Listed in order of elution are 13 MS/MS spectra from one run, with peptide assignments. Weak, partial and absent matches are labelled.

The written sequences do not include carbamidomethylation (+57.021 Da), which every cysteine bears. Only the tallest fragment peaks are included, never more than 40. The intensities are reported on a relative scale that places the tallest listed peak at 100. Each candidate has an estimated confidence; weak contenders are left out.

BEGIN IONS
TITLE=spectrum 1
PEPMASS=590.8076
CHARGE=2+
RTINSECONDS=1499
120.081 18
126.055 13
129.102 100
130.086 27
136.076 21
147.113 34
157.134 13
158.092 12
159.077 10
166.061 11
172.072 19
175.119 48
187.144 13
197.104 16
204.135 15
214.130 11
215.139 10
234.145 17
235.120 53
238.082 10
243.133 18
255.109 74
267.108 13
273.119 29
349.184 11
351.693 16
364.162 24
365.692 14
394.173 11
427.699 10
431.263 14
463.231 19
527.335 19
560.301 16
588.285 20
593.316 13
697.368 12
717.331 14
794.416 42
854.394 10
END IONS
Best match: NGTIPHEVQGK picked at isotope +1
Posterior probability: 90%
Ion assignments:
m/z 129.102: y1-H2O
m/z 130.086: y1-NH3
m/z 147.113: y1
m/z 172.072: b2
m/z 204.135: y2
m/z 255.109: b3-H2O
m/z 273.119: b3
m/z 349.184: y6 2+
m/z 364.162: internal PHE
m/z 431.263: y4
m/z 463.231: internal PHEV
m/z 560.301: y5
m/z 697.368: y6
m/z 794.416: y7

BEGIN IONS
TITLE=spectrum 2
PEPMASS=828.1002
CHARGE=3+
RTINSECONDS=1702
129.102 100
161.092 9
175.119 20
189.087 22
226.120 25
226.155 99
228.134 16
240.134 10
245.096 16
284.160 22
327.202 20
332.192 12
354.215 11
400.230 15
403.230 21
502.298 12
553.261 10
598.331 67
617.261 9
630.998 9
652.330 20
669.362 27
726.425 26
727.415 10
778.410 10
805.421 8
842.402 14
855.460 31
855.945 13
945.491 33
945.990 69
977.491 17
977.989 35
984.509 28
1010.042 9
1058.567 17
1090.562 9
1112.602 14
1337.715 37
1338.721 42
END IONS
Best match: STIPKPM(ox)TAAEPQKEEKPTPQR picked at isotope +2
Posterior probability: 90%
Ion assignments:
m/z 161.092: a2
m/z 175.119: y1
m/z 189.087: b2
m/z 284.160: b3-H2O
m/z 327.202: internal KPT
m/z 354.215: internal PQK
m/z 400.230: y3
m/z 598.331: y5
m/z 617.261: internal PM(ox)TAAE
m/z 669.362: y11 2+
m/z 726.425: y6
m/z 855.460: y7
m/z 945.491: y17-CH4SO 2+
m/z 945.990: y17-CH4SO 2+ isotope
m/z 977.491: y17 2+
m/z 977.989: y17 2+ isotope
m/z 984.509: y8
m/z 1112.602: y9
m/z 1337.715: y11
m/z 1338.721: y11 isotope

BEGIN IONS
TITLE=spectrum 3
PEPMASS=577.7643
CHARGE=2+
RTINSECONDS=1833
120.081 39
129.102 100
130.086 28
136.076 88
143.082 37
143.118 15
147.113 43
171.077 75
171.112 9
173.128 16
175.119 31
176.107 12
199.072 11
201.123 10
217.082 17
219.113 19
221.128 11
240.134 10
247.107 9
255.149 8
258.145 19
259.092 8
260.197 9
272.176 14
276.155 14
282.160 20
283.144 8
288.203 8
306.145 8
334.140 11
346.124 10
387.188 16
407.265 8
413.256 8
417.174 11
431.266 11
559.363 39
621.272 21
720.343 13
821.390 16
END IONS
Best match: (+26)-SGYTVSEEEK
Posterior probability: 85%
Ion assignments:
m/z 129.102: y1-H2O
m/z 130.086: y1-NH3
m/z 136.076: immonium Y
m/z 143.082: a2
m/z 147.113: y1
m/z 171.077: b2
m/z 173.128: internal TV-CO
m/z 199.072: internal SE-H2O
m/z 201.123: internal TV
m/z 217.082: internal SE
m/z 258.145: y2-H2O
m/z 259.092: internal EE
m/z 276.155: y2
m/z 306.145: a3
m/z 334.140: b3
m/z 346.124: internal SEE
m/z 387.188: y3-H2O
m/z 417.174: b4-H2O
m/z 621.272: y5
m/z 720.343: y6
m/z 821.390: y7

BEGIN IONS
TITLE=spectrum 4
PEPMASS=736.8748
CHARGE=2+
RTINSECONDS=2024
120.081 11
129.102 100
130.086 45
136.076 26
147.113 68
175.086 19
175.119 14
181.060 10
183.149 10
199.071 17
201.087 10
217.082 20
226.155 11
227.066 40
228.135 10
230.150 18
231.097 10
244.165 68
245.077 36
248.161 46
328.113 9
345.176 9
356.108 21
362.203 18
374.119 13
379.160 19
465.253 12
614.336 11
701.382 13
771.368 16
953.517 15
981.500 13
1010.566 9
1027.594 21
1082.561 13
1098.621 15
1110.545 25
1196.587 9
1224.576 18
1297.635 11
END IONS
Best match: EDEAGLRPIENTK picked at isotope +1
Posterior probability: 99%
Ion assignments:
m/z 129.102: y1-H2O
m/z 130.086: y1-NH3
m/z 147.113: y1
m/z 201.087: internal EA
m/z 217.082: a2
m/z 227.066: b2-H2O
m/z 230.150: y2-H2O
m/z 245.077: b2
m/z 248.161: y2
m/z 345.176: y3-NH3
m/z 356.108: b3-H2O
m/z 362.203: y3
m/z 374.119: b3
m/z 614.336: y11 2+
m/z 701.382: y6
m/z 771.368: b7
m/z 981.500: b9
m/z 1010.566: y9-NH3
m/z 1027.594: y9
m/z 1098.621: y10
m/z 1110.545: b10
m/z 1196.587: a11
m/z 1224.576: b11

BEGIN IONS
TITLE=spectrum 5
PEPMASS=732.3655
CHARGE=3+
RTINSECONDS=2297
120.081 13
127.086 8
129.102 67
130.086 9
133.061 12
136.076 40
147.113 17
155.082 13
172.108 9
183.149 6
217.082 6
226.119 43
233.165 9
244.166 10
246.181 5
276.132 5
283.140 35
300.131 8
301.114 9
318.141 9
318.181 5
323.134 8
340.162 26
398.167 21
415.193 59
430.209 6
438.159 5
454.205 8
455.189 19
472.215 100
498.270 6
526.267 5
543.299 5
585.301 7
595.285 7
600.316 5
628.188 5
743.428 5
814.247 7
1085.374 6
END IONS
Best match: LKDM(ox)TNRTEDETPLSEAVK picked at isotope +2
Posterior probability: 60%
Ion assignments:
m/z 129.102: y1-H2O
m/z 130.086: y1-NH3
m/z 147.113: y1
m/z 246.181: y2
m/z 743.428: y7

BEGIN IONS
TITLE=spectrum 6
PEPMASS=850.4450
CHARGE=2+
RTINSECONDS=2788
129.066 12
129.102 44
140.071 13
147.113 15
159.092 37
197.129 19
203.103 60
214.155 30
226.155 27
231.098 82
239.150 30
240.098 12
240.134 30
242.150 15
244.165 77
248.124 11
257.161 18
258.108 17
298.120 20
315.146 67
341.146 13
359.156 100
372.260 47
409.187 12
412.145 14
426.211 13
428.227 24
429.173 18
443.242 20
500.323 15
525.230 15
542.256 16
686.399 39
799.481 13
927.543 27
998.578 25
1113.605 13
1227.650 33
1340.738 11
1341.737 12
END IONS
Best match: TEQINDAGAIWQKPK picked at isotope +1
Posterior probability: 99%
Ion assignments:
m/z 129.066: internal AG
m/z 129.102: y1-H2O
m/z 147.113: y1
m/z 159.092: immonium W
m/z 203.103: a2
m/z 214.155: internal QI-CO
m/z 226.155: y2-H2O
m/z 231.098: b2
m/z 240.098: internal EQ-H2O
m/z 242.150: internal QI
m/z 244.165: y2
m/z 257.161: internal QK
m/z 258.108: internal EQ
m/z 315.146: internal WQ
m/z 341.146: b3-H2O
m/z 359.156: b3
m/z 372.260: y3
m/z 428.227: internal IWQ
m/z 443.242: internal WQK
m/z 500.323: y4
m/z 686.399: y5
m/z 799.481: y6
m/z 927.543: y8
m/z 998.578: y9
m/z 1113.605: y10
m/z 1227.650: y11
m/z 1340.738: y12
m/z 1341.737: y12 isotope

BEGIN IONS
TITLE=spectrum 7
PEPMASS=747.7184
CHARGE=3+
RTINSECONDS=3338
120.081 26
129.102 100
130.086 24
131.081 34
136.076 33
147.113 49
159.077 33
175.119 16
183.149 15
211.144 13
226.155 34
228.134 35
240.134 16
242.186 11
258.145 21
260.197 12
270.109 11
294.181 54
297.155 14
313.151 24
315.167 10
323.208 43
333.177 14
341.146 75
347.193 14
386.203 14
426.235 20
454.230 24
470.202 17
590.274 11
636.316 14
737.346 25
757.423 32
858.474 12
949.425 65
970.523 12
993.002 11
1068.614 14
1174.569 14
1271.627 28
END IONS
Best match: SAVGAVLKDEPPKPDFGGE(me)GEK
Posterior probability: 45%
Alternative assignments: SAVGAVLKDEPPKPDFGGEGE(me)K, 40%
Ion assignments, taking the likeliest candidate:
m/z 120.081: immonium F
m/z 129.102: y1-H2O
m/z 130.086: y1-NH3
m/z 131.081: a2
m/z 147.113: y1
m/z 159.077: b2
m/z 226.155: internal PK
m/z 228.134: internal AVG
m/z 240.134: b3-H2O
m/z 242.186: internal LK
m/z 258.145: b3
m/z 297.155: b4-H2O
m/z 315.167: b4
m/z 323.208: internal PPK
m/z 333.177: y3
m/z 386.203: b5
m/z 590.274: y6
m/z 636.316: y12 2+
m/z 737.346: y7
m/z 949.425: y9
m/z 970.523: b10
m/z 1174.569: y11
m/z 1271.627: y12

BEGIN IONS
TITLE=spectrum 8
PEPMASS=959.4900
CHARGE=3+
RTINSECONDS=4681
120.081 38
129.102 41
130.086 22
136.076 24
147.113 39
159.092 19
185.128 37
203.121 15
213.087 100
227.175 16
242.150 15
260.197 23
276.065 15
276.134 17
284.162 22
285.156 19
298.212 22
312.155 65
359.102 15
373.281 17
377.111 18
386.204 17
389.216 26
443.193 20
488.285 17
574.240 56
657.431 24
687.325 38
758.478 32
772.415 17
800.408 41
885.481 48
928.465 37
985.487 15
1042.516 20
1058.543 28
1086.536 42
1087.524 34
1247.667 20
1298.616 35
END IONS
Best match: MRGNDLLQGTPDVMVCDTLTGNLLIK picked at isotope +2
Posterior probability: 99%
Ion assignments:
m/z 129.102: y1-H2O
m/z 130.086: y1-NH3
m/z 147.113: y1
m/z 260.197: y2
m/z 285.156: internal GNL
m/z 312.155: internal PDV
m/z 359.102: internal CDT-H2O
m/z 373.281: y3
m/z 377.111: internal CDT
m/z 386.204: internal LTGN
m/z 443.193: internal PDVM
m/z 574.240: b5
m/z 657.431: y6
m/z 687.325: b6
m/z 758.478: y7
m/z 772.415: a7
m/z 800.408: b7
m/z 928.465: b8
m/z 985.487: b9
m/z 1058.543: a10
m/z 1086.536: b10
m/z 1247.667: y11
m/z 1298.616: b12

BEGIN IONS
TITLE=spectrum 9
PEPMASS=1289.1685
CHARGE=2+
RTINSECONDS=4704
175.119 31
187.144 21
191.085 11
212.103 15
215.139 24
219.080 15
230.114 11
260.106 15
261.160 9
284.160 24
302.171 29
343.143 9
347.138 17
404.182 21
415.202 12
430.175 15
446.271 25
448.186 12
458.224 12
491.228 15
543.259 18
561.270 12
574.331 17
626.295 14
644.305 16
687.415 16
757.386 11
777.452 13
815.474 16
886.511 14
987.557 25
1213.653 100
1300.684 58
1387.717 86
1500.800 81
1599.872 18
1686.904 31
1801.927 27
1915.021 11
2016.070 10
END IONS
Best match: TLSMQTLDSVLSSPETAQLQGTIR picked at isotope +1
Posterior probability: 99%
Ion assignments:
m/z 175.119: y1
m/z 187.144: a2
m/z 191.085: internal SM-CO
m/z 212.103: internal QT-H2O
m/z 215.139: b2
m/z 219.080: internal SM
m/z 230.114: internal QT
m/z 260.106: internal MQ
m/z 284.160: b3-H2O
m/z 302.171: b3
m/z 347.138: internal SMQ
m/z 415.202: b4-H2O
m/z 446.271: y4
m/z 448.186: internal SMQT
m/z 458.224: internal QTLD
m/z 543.259: b5-H2O
m/z 561.270: b5
m/z 574.331: y5
m/z 644.305: b6-H2O
m/z 687.415: y6
m/z 757.386: b7-H2O
m/z 815.474: y7
m/z 886.511: y8
m/z 987.557: y9
m/z 1213.653: y11
m/z 1300.684: y12
m/z 1387.717: y13
m/z 1500.800: y14
m/z 1599.872: y15
m/z 1686.904: y16
m/z 1801.927: y17
m/z 1915.021: y18
m/z 2016.070: y19

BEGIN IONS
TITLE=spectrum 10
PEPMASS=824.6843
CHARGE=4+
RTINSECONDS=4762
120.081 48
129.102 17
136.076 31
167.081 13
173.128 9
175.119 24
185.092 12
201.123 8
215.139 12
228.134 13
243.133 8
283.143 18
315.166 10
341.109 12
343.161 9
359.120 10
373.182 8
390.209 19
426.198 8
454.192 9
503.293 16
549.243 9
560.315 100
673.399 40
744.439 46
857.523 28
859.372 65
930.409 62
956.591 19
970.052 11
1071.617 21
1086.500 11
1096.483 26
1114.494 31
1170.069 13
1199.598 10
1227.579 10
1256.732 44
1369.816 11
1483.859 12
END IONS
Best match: FYNRYDAPSIEGGDILNIGKDVLAIGLSQR picked at isotope +1
Posterior probability: 99%
Ion assignments:
m/z 120.081: immonium F
m/z 136.076: immonium Y
m/z 167.081: internal PS-H2O
m/z 173.128: internal SI-CO
m/z 175.119: y1
m/z 185.092: internal PS
m/z 201.123: internal SI
m/z 215.139: internal IE-CO
m/z 228.134: internal LN
m/z 243.133: internal IE
m/z 283.143: a2
m/z 343.161: internal GGDI
m/z 359.120: internal EGGD
m/z 373.182: y3-NH3
m/z 390.209: y3
m/z 503.293: y4
m/z 549.243: b9-NH3 2+
m/z 560.315: y5
m/z 673.399: y6
m/z 744.439: y7
m/z 857.523: y8
m/z 859.372: b6
m/z 930.409: b7
m/z 956.591: y9
m/z 970.052: y19 2+
m/z 1071.617: y10
m/z 1086.500: a9
m/z 1096.483: b9-H2O
m/z 1114.494: b9
m/z 1170.069: b21 2+
m/z 1227.579: b10
m/z 1256.732: y12
m/z 1369.816: y13
m/z 1483.859: y14

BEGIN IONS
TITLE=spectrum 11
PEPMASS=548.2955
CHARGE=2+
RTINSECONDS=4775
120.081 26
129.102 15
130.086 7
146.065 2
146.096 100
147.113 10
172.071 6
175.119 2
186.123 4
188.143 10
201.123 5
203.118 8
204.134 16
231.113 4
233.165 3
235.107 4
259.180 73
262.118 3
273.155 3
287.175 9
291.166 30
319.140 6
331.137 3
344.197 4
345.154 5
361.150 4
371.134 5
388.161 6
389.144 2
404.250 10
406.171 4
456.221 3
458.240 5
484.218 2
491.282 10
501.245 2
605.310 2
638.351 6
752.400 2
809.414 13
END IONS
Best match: (+26)-LFGNFSLSGK
Posterior probability: 90%
Ion assignments:
m/z 120.081: immonium F
m/z 129.102: y1-H2O
m/z 130.086: y1-NH3
m/z 147.113: y1
m/z 172.071: internal GN
m/z 186.123: y2-H2O
m/z 201.123: internal SL
m/z 204.134: y2
m/z 235.107: internal FS
m/z 259.180: a2
m/z 262.118: internal NF
m/z 273.155: y3-H2O
m/z 287.175: b2
m/z 291.166: y3
m/z 319.140: internal FGN
m/z 344.197: b3
m/z 404.250: y4
m/z 406.171: internal GNFS
m/z 458.240: b4
m/z 491.282: y5
m/z 605.310: b5
m/z 638.351: y6
m/z 752.400: y7
m/z 809.414: y8

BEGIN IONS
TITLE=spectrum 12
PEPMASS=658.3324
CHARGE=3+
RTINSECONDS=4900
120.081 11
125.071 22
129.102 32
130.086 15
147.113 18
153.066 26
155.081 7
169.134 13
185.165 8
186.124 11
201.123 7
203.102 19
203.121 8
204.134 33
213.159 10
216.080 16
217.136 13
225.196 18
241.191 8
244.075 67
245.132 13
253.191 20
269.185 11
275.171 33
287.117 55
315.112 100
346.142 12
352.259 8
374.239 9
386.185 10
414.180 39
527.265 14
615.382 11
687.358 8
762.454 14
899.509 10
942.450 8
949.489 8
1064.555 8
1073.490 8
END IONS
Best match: (+26)-CGAVLMVDMAHFAGLVAGK
Posterior probability: 90%
Ion assignments:
m/z 120.081: immonium F
m/z 129.102: y1-H2O
m/z 130.086: y1-NH3
m/z 147.113: y1
m/z 185.165: internal VL-CO
m/z 186.124: y2-H2O
m/z 204.134: y2
m/z 213.159: internal VL
m/z 216.080: a2
m/z 217.136: internal LM-CO
m/z 244.075: b2
m/z 245.132: internal LM
m/z 275.171: y3
m/z 287.117: a3
m/z 315.112: b3
m/z 346.142: internal MVD
m/z 374.239: y4
m/z 386.185: a4
m/z 414.180: b4
m/z 527.265: b5
m/z 615.382: y7
m/z 762.454: y8
m/z 899.509: y9

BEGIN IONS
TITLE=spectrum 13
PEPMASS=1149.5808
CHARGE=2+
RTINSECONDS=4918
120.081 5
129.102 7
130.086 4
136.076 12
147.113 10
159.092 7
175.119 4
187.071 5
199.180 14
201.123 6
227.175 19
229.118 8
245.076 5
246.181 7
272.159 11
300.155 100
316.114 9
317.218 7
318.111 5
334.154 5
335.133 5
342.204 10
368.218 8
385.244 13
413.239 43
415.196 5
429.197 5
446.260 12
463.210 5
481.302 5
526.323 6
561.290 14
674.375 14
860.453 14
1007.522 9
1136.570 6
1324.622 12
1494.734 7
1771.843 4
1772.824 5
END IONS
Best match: ADILIYNGLGMEFWLDEAVK picked at isotope +1
Posterior probability: 95%
Ion assignments:
m/z 120.081: immonium F
m/z 129.102: y1-H2O
m/z 130.086: y1-NH3
m/z 136.076: immonium Y
m/z 147.113: y1
m/z 159.092: immonium W
m/z 187.071: b2
m/z 199.180: internal IL-CO
m/z 201.123: internal DI-CO
m/z 227.175: internal IL
m/z 229.118: internal DI
m/z 245.076: internal DE
m/z 246.181: y2
m/z 272.159: a3
m/z 300.155: b3
m/z 316.114: internal DEA
m/z 317.218: y3
m/z 318.111: internal GME
m/z 334.154: internal FW
m/z 335.133: internal YNG
m/z 342.204: internal DIL
m/z 385.244: a4
m/z 413.239: b4
m/z 415.196: internal WLD
m/z 429.197: internal LDEA
m/z 446.260: y4
m/z 526.323: b5
m/z 561.290: y5
m/z 674.375: y6
m/z 860.453: b8
m/z 1007.522: y8
m/z 1136.570: y9
m/z 1324.622: y11
m/z 1494.734: y13
m/z 1771.843: y15

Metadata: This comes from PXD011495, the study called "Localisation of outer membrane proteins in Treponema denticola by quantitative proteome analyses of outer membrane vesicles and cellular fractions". The specimen is from Treponema denticola ATCC 35405. Protein cleavage by trypsin. Measured on Q Exactive.